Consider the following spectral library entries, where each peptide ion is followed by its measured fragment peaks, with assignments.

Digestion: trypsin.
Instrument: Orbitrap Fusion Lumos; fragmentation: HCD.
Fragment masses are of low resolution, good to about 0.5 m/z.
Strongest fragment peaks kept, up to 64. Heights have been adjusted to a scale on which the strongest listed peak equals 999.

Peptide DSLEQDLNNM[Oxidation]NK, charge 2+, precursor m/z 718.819
<peaks>
(203.15 431) b(2)
(215.18 238)
(219.20 303)
(240.16 231)
(243.15 389) y(2)-H2O
(244.16 290)
(258.10 241)
(261.18 296) y(2)
(270.17 385)
(288.21 257) a(3)
(298.17 999) b(3)-H2O
(316.19 330) b(3)
(445.21 402) b(4)
(488.07 321)
(522.28 421) y(4)
(537.31 204)
(561.25 227) y(9)²⁺
(565.20 226)
(572.34 307)
(573.27 267)
(577.13 250)
(583.07 221)
(586.09 241)
(590.50 304)
(599.55 214)
(600.71 276)
(601.83 343)
(605.19 383)
(618.27 274) y(5)-H2O or y(10)²⁺
(619.27 258)
(636.41 651) y(5)
(646.24 219)
(654.38 399)
(655.26 332)
(662.62 211)
(668.61 216)
(670.33 246) b(6)-H2O
(674.21 238)
(675.12 258)
(678.35 213)
(682.30 218)
(683.19 215)
(686.20 275)
(688.35 263) b(6)
(700.50 766)
(701.36 516)
(704.42 241)
(709.54 363)
(749.44 447) y(6)
(800.40 336)
(847.35 206)
(864.49 839) y(7)
(865.50 296) y(7)+i
(911.58 242)
(928.47 246)
(975.51 483)
(976.51 292)
(992.56 914) y(8)
(993.54 386) y(8)+i
(1057.53 233)
(1069.61 414)
(1121.53 676) y(9)
(1122.59 327) y(9)+i
(1189.50 263)
</peaks>
Estimated confidence: very strong, 99%

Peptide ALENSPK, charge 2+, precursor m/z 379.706
<peaks>
(147.17 128) y(1)
(157.14 999) a(2)
(158.15 86)
(171.19 23)
(185.12 195) b(2)
(186.21 22)
(195.14 22)
(199.25 17)
(209.13 19)
(212.22 22)
(215.22 58)
(216.17 19)
(218.09 20)
(226.26 142) y(2)-H2O
(227.26 44)
(240.19 27)
(241.22 31)
(242.19 22)
(243.24 54)
(244.20 631) y(2)
(245.20 84)
(247.15 17)
(248.17 29)
(250.11 18)
(260.19 39)
(265.09 29)
(266.13 24)
(268.10 26)
(270.28 20)
(284.21 18)
(285.19 26)
(286.17 20)
(295.21 32)
(296.21 20)
(298.20 33)
(303.20 19)
(306.17 18)
(313.25 80) y(3)-H2O
(314.26 26)
(331.27 228) y(3)
(332.26 39)
(335.22 23)
(344.42 53)
(348.18 17)
(352.27 35)
(361.23 57)
(362.21 63)
(365.19 25)
(370.48 18)
(371.29 37)
(410.26 20) b(4)-H2O
(427.27 37) y(4)-H2O
(428.27 50)
(445.29 223) y(4)
(446.25 44) y(4)+i
(538.35 35)
(539.31 49)
(556.36 288) y(5)-H2O
(557.29 150)
(558.25 28)
(574.36 744) y(5)
(575.34 193) y(5)+i
(687.40 170) y(6)
(688.37 68) y(6)+i
</peaks>
Estimated confidence: very strong, 99%